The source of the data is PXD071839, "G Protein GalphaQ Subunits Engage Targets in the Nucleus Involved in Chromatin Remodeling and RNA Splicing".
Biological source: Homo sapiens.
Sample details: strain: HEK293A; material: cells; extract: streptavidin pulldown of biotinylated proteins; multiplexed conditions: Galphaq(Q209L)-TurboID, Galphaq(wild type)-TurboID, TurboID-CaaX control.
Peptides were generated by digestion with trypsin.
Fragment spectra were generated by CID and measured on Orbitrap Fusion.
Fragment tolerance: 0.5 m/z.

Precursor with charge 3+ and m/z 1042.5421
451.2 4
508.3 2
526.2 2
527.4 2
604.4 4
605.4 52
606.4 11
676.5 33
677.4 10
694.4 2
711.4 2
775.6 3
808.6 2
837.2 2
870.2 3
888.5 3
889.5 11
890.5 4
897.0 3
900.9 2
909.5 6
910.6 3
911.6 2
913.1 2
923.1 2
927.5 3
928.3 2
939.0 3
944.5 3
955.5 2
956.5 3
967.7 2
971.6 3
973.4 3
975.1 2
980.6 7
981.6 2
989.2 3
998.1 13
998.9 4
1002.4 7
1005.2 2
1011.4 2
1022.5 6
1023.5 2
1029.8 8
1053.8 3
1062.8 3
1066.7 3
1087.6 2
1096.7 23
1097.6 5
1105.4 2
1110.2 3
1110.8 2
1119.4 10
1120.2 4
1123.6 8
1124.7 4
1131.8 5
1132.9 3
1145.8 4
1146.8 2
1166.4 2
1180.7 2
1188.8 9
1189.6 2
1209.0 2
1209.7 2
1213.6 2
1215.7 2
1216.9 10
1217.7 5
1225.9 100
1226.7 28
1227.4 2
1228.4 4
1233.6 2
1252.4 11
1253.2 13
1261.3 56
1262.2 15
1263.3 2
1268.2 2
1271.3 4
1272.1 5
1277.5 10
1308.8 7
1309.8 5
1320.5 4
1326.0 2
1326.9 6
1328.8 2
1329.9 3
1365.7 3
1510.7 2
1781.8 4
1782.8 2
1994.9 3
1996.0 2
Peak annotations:
605.4	y3
676.5	y4
775.6	y5
889.5	y6
1131.8	y8
808.6	y13 2+
1216.9	y21 2+
694.4	b3
1022.5	b6
1123.6	b7
1180.7	b8
1308.8	b9
1510.7	b11
1781.8	b14
1994.9	b16
998.1	b16 2+
1119.4	b18 2+
1225.9	b20 2+
1261.3	b21 2+
1326.9	y10-H2O
1252.4	b21-H2O 2+
606.4	y3 iso1
677.4	y4 iso1
890.5	y6 iso1
1023.5	b6 iso1
1124.7	b7 iso1
1132.9	y8 iso1
1782.8	b14 iso1
1996.0	b16 iso1
Peptide: [+304.2071]-EEMSQLTGQN[+0.9840]SGDVNVEINVAPGK[+304.2071]
Conf.: moderate, 75%
Could also be: [+304.2071]-EEMSQLTGQ[+0.9840]NSGDVNVEINVAPGK[+304.2071], very low, 10%; [+304.2071]-EEMSQLTGQNSGDVN[+0.9840]VEINVAPGK[+304.2071], very low, 10%
Protein: Keratin, type I cytoskeletal 9 (KRT9, P35527); Taxon: Homo sapiens